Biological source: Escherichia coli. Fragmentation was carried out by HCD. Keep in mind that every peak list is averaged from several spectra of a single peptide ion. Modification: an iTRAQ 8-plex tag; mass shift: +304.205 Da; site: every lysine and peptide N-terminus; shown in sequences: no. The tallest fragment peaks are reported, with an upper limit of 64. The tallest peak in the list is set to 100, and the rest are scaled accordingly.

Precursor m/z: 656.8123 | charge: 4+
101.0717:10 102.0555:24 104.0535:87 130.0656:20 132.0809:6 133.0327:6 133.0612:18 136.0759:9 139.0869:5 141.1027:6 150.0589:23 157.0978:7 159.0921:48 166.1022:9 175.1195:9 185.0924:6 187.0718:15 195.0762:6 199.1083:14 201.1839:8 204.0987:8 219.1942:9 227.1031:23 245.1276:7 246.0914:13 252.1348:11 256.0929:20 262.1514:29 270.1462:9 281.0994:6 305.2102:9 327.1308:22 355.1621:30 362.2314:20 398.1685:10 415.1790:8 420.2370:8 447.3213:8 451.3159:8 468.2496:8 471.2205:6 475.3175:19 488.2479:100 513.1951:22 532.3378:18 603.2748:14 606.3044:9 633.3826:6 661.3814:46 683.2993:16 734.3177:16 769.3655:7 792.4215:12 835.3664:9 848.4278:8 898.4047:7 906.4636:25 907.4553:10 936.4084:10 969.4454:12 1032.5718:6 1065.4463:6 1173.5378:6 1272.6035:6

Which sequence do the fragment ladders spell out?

Taking the precursor at m/z 656.8123 with its charge of 4+, we get a neutral mass of 2623.220 Da.

Reading from the C-terminal end, the y series starts at water plus a proton (19.018):
y1 175.1195: +156.1017 = R
y2 262.1514: +87.0319 = S
y4 488.2479: +226.0965 = tentatively E + P, order unknown
y5 603.2748: +115.0269 = D
y6 734.3177: +131.0429 = M
y7 835.3664: +101.0487 = T
y8 936.4084: +101.0420 = T
y9 1065.4463: +129.0379 = E
From the final y ion to the full peptide (MH+): 1558.78 = a stretch that the mass alone does not identify

b series, read from the N-terminus, starting from a proton (1.007):
b1 362.2314: +361.2241 = G with the terminal +304.21
b2 475.3175: +113.0861 = L/I
b3 532.3378: +57.0203 = G
b4 661.3814: +129.0436 = E
b5 792.4215: +131.0401 = M
b6 906.4636: +114.0421 = N

Between the cleavages of b 906.4636 and y 1065.4463, by the precursor mass: 653.32 = a stretch that the mass alone does not identify

Together the steps give GLGEMN<653.32>ETTMD<226.0965>SR, with each open stretch written as its mass. Mass does not tell L from I, so L stands for either.

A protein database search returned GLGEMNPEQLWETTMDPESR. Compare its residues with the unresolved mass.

Gap 653.32 -> PEQLW (653.317)
Gap 226.0965 -> PE (226.095)
Its calculated mass is 2623.220 Da, and the precursor gives 2623.220.

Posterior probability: 99%
Assignments: 175.1195 -> y1, 262.1514 -> y2, 488.2479 -> y4, 603.2748 -> y5, 734.3177 -> y6, 835.3664 -> y7, 936.4084 -> y8, 1065.4463 -> y9, 362.2314 -> b1, 475.3175 -> b2, 532.3378 -> b3, 661.3814 -> b4, 792.4215 -> b5, 906.4636 -> b6, 245.1276 -> y2-NH3, 471.2205 -> y4-NH3, 447.3213 -> a2, 633.3826 -> a4, 187.0718 -> internal GE, 199.1083 -> internal PE-CO, 227.1031 -> internal PE, 246.0914 -> internal MN, 355.1621 -> internal PEQ, 468.2496 -> internal PEQL, 101.0717 -> imm. Q, 102.0555 -> imm. E, 104.0535 -> imm. M, 159.0921 -> imm. W, 305.2102 -> intact tag, 907.4553 -> b6 M+1